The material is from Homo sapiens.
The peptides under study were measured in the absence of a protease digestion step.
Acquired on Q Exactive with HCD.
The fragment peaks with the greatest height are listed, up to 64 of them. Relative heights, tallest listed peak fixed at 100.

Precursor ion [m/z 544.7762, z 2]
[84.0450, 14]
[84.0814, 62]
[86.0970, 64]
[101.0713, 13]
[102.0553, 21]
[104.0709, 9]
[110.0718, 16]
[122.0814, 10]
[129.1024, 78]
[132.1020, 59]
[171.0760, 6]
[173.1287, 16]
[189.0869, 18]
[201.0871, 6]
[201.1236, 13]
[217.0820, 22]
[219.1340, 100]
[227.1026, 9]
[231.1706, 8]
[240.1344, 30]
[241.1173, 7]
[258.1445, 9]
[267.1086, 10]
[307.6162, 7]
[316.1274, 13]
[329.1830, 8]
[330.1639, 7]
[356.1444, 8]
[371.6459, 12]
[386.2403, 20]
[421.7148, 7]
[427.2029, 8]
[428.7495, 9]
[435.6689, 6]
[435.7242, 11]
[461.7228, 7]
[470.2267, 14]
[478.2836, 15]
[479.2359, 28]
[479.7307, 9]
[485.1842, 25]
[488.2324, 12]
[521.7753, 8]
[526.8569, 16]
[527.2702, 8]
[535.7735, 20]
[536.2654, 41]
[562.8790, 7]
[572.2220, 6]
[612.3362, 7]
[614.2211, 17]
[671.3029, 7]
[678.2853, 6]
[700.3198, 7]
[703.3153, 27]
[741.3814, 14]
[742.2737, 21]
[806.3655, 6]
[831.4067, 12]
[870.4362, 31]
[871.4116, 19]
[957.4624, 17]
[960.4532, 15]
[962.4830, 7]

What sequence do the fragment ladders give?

The precursor ion (m/z 544.7762, charge 2+) has a neutral mass of 1087.538 Da.

y series, C-terminal residue first, counted from water plus a proton (19.018):
y1 132.1020: +113.0842 = L/I
y2 219.1340: +87.0320 = S
y? 703.3153: +484.1813 = a gap that this step does not resolve
y? 831.4067: +128.0914 = K
y? 960.4532: +129.0465 = E
Final y -> MH+: 128.09 = K

In the b series, reading runs from the N-terminus and begins at a proton (1.007):
b2 258.1445: +257.1372 = maybe E + K, or R + T; order not shown
b3 386.2403: +128.0958 = K
b5 612.3362: +226.0959 = maybe E + P; order not shown
b6 741.3814: +129.0452 = E
b8 957.4624: +216.0810 = maybe C + L/I, or D + T, or E + S; order not shown
From the last b ion to the whole peptide (MH+ - H2O): 113.07 = L/I

Across the two ladders, b 741.3814 to the complement of y 219.1340: 129.04 = E

So far the sequence reads KEK{226.0959}EESL, with masses in place of the unread parts. L stands for leucine or isoleucine, which have the same mass.

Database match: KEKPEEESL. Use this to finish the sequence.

226.0959 = PE (calculated 226.095)
The whole peptide comes to 1087.540 Da, against 1087.538 measured.

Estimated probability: 99%
Peak labels:
- Imm-E-H2O, 84.05
- Imm-K-NH3, 84.08
- Imm-L/I, 86.10
- Imm-E, 102.06
- y1, 132.10
- ES-CO internal, 189.09
- y2-H2O, 201.12
- ES internal, 217.08
- y2, 219.13
- PE internal, 227.10
- b2-H2O, 240.13
- b2-NH3, 241.12
- b2, 258.14
- y3-H2O, 330.16
- PEE internal, 356.14
- b3, 386.24
- b7-NH3++, 427.20
- b8-H2O++, 470.23
- b8++, 479.24
- prec-H2O++, 535.77
- prec-NH3++, 536.27
- PEEES internal, 572.22
- b5, 612.34
- y6, 703.32
- b6, 741.38
- y7, 831.41
- b8, 957.46
- y8, 960.45